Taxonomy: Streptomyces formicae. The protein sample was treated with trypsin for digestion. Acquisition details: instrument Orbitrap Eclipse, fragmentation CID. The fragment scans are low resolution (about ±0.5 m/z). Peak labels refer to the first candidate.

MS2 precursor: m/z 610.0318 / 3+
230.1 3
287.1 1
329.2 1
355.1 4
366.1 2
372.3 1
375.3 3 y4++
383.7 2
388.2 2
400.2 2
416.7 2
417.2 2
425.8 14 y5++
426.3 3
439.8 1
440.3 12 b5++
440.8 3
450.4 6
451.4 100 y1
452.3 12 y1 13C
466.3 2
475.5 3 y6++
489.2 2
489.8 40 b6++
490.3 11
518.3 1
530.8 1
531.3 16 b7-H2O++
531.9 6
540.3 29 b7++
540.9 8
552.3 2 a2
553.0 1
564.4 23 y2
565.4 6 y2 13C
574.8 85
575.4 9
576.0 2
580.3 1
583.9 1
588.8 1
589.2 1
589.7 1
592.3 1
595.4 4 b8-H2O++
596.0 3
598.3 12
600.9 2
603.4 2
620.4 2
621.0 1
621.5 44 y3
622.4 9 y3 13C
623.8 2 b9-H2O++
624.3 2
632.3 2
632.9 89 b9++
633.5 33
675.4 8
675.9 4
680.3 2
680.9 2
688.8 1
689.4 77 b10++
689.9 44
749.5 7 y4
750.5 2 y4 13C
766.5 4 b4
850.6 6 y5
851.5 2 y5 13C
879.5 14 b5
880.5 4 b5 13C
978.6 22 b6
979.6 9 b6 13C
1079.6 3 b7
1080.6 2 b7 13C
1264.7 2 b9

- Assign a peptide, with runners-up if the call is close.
  [TMTpro]-QFDALVTQGIK[TMTpro], 98%

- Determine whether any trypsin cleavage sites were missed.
  It has none.

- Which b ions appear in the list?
  b4, b5, b6, b7, b9 and b10.

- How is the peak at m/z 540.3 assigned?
  That's b7++ at m/z 540.3, in other words the first 7 residues (QFDALVT), charge 2+.

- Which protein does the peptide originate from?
  L-arabinose-binding periplasmic protein AraF (KY5_6183, A0A291QHL6), residues 90 to 100.